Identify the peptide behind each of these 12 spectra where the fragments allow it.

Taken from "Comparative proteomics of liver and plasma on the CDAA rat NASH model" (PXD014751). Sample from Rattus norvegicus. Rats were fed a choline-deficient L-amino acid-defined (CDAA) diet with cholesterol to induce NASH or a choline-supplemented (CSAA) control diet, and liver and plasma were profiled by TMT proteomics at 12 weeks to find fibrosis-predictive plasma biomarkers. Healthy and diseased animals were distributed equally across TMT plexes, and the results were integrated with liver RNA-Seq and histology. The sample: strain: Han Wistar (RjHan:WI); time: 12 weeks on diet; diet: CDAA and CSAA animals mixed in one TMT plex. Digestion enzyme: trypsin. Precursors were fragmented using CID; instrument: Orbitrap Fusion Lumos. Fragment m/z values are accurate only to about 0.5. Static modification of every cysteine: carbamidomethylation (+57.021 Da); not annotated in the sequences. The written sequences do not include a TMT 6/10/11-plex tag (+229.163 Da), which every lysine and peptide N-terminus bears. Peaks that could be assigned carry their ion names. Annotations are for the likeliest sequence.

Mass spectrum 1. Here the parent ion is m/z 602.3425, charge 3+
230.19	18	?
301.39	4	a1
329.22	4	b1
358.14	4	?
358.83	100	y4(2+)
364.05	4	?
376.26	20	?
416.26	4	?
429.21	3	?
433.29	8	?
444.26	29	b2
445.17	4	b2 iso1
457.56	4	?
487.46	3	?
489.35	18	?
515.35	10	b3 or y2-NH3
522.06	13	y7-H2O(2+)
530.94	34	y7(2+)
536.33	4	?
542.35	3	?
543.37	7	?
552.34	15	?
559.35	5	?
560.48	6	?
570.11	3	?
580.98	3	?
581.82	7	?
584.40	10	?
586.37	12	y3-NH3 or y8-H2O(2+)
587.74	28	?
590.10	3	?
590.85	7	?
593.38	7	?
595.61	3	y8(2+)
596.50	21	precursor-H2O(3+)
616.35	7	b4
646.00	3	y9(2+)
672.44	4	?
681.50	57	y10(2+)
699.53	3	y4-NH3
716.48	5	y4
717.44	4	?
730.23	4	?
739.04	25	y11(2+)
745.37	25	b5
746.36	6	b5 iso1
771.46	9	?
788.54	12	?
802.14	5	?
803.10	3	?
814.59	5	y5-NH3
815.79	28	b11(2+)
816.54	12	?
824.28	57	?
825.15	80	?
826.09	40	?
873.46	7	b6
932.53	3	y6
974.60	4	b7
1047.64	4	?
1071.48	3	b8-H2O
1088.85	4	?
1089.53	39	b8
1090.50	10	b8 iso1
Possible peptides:
  VDATEQTDLAKR: 99%
Error: -2.2 ppm

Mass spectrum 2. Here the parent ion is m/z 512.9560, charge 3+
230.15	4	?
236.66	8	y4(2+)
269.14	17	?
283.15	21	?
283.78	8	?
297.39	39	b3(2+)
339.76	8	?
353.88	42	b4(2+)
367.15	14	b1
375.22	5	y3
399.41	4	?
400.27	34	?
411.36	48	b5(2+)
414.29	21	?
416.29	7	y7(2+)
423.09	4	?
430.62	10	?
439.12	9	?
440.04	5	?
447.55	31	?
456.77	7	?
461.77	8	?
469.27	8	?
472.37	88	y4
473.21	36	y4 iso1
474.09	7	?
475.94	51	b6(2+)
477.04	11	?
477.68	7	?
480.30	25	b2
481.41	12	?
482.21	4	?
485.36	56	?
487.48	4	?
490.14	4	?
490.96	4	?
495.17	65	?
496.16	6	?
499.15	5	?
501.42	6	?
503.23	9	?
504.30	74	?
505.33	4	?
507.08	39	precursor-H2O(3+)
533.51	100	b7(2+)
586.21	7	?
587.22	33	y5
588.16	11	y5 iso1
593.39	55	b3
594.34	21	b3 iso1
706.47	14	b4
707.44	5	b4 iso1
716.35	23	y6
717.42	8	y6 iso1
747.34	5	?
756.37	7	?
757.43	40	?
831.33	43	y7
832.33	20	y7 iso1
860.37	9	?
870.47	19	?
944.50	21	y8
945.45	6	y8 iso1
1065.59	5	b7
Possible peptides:
  HLLLDEDPLSR: 99%
Error: -3.2 ppm

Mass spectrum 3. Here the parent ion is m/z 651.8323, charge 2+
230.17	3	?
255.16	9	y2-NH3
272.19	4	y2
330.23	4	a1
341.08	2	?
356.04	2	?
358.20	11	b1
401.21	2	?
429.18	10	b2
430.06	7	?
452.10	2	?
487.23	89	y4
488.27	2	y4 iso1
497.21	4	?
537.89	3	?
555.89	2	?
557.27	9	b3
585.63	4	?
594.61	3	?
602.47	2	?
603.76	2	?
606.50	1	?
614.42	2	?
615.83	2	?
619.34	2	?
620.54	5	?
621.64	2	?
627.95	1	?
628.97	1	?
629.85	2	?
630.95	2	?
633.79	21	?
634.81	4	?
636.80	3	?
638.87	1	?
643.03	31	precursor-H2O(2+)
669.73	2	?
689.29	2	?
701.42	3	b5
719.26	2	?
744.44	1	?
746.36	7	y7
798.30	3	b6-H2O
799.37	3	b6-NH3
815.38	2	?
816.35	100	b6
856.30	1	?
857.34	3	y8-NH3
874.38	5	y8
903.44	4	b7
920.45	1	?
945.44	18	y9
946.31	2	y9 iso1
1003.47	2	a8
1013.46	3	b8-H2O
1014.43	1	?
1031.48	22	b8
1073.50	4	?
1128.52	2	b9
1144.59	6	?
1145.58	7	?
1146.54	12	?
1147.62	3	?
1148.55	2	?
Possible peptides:
  QAQGSDSQPR: 99%
Error: -2.0 ppm

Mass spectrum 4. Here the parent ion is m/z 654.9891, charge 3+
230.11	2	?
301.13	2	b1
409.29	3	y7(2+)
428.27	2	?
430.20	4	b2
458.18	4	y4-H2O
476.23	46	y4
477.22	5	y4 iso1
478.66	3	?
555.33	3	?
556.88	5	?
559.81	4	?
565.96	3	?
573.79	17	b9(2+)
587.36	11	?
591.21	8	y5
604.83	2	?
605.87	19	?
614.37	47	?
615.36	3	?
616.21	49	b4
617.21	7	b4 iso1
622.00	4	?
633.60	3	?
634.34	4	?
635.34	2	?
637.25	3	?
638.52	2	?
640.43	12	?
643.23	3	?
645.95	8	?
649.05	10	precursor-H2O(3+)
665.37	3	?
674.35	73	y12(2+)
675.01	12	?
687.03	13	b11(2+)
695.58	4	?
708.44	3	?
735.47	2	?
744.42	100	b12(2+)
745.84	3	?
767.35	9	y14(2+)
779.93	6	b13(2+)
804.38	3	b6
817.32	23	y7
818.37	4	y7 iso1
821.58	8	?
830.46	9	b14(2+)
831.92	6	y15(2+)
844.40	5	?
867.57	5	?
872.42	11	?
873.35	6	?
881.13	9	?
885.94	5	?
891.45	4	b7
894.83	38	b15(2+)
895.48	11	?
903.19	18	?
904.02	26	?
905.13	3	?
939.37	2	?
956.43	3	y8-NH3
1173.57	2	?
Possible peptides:
  AEADSTSVRPEDATER: 99%
Error: -2.0 ppm

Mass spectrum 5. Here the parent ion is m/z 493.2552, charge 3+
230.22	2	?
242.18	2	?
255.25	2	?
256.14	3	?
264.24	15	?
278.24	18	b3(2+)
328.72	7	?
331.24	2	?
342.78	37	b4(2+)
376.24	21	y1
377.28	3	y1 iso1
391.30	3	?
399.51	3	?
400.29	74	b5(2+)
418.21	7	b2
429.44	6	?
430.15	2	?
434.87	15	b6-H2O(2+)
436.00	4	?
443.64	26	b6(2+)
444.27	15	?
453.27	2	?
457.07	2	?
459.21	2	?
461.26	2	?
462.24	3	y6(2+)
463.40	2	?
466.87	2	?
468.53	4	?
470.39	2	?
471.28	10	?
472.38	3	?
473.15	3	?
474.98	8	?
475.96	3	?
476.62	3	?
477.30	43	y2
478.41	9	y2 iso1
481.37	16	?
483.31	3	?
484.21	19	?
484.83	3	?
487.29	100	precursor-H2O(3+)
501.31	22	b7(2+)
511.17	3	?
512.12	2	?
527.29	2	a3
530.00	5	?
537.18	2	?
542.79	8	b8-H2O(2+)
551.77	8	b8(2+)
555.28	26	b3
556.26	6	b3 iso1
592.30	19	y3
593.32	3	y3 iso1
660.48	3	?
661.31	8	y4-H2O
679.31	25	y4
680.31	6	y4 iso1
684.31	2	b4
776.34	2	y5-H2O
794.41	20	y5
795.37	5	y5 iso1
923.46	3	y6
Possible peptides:
  STHEDSDTK: 99%
Error: -1.6 ppm

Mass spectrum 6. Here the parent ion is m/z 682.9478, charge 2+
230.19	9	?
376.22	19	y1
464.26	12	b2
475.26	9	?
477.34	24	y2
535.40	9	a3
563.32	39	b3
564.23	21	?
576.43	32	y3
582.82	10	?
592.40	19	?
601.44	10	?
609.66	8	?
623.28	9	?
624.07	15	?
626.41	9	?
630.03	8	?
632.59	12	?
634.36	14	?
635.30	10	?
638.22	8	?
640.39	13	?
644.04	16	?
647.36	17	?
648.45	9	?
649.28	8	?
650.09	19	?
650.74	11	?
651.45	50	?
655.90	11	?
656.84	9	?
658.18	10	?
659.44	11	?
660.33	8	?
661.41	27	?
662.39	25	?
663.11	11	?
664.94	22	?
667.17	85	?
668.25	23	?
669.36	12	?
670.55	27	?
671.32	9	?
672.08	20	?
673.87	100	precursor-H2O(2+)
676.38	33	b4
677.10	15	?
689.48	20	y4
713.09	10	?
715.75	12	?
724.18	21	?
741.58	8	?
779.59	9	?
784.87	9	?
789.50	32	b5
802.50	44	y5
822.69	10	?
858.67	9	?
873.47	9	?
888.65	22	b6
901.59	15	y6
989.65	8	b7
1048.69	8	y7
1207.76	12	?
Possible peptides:
  SFVIIVTK: 99%
Error: -2.5 ppm

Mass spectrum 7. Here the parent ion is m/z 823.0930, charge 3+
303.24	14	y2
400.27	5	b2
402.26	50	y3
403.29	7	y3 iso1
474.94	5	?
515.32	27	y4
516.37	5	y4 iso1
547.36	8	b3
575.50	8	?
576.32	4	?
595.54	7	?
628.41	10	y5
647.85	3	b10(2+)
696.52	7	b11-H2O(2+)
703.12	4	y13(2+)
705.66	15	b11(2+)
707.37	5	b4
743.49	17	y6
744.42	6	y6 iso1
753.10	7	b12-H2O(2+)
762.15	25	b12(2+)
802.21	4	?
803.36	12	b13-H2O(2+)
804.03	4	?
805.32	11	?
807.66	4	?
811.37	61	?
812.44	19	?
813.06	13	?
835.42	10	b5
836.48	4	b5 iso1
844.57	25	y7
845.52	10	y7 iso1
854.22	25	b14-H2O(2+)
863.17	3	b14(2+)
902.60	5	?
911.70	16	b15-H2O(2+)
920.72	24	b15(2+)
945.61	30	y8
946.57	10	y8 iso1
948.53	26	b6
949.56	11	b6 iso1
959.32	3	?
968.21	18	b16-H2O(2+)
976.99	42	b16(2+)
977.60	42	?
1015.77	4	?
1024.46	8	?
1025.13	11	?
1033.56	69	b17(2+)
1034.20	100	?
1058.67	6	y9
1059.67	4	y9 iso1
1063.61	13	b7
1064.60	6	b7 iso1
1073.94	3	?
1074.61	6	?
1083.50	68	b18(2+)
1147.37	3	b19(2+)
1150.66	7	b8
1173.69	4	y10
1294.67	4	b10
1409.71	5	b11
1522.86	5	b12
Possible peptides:
  GIFCQIDSGSDLTTDLIVQR: 99%
Error: -2.3 ppm

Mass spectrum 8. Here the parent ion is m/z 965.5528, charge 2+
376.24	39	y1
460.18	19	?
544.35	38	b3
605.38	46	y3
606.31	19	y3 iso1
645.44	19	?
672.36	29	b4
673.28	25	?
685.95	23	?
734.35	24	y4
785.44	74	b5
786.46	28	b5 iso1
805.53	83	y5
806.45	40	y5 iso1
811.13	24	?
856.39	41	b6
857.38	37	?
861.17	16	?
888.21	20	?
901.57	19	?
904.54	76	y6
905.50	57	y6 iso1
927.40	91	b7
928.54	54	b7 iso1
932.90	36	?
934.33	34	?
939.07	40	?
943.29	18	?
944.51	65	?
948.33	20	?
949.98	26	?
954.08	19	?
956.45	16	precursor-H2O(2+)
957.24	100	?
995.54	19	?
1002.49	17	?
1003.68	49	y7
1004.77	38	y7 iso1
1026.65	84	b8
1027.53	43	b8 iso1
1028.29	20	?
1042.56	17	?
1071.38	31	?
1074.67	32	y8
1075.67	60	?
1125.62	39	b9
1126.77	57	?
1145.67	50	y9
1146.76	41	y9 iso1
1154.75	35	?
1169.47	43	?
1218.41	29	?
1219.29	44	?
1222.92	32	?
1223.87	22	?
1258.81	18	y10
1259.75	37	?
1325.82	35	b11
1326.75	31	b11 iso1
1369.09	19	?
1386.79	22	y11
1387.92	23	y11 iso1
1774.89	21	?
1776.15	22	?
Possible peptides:
  ANEQLAAVVAETQK: 99%
Error: -1.4 ppm

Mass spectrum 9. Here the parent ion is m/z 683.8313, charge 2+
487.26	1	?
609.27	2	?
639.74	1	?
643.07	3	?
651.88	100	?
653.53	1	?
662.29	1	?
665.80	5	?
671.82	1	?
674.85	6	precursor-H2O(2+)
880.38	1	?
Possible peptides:
  QEM[+15.9949]QSAGSQR: 60%

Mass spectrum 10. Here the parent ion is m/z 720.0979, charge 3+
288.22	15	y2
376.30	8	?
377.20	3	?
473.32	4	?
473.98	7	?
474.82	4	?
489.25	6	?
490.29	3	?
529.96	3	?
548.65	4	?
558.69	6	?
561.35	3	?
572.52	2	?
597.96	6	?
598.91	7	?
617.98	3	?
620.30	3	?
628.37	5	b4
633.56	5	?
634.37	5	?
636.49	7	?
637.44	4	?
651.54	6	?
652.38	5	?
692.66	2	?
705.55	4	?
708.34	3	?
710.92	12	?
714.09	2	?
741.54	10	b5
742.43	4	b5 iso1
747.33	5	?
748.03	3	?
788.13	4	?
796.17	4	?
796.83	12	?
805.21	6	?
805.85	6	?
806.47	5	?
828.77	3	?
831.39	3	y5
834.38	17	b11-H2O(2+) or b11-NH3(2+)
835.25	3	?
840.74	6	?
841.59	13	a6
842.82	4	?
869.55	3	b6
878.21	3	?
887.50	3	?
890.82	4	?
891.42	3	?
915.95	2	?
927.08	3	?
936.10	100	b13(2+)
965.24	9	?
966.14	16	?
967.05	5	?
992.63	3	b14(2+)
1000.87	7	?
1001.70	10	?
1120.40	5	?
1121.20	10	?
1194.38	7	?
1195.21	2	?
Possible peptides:
  TLAILQIESEKADLR: 99%
Error: -2.6 ppm

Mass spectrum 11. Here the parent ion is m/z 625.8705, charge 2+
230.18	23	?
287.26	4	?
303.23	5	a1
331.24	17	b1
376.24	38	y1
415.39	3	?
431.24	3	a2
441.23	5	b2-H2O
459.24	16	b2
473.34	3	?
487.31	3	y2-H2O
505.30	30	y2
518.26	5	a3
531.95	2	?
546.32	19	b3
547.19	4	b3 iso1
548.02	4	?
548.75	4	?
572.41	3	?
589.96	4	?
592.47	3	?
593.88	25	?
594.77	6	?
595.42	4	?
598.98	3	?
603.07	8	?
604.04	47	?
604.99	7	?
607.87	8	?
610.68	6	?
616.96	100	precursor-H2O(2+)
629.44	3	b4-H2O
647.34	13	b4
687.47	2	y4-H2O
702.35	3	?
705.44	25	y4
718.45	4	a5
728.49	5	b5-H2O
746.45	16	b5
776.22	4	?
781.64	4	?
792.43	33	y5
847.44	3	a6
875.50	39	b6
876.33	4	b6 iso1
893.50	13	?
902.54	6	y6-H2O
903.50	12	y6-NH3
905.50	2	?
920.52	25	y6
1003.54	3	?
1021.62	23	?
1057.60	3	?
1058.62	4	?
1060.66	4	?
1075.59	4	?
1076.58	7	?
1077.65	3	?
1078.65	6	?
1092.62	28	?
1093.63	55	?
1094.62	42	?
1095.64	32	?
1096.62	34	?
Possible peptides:
  TQSTVEK: 99%
Error: -1.5 ppm

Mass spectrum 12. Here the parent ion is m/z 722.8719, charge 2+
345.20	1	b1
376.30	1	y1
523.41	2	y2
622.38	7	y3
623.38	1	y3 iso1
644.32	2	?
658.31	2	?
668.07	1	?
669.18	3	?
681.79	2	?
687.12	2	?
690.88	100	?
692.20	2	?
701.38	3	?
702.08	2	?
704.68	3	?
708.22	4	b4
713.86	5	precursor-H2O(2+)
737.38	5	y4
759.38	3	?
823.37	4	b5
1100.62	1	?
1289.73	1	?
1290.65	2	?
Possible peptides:
  DM[+15.9949]TDDVFK: 90%
Error: -2.0 ppm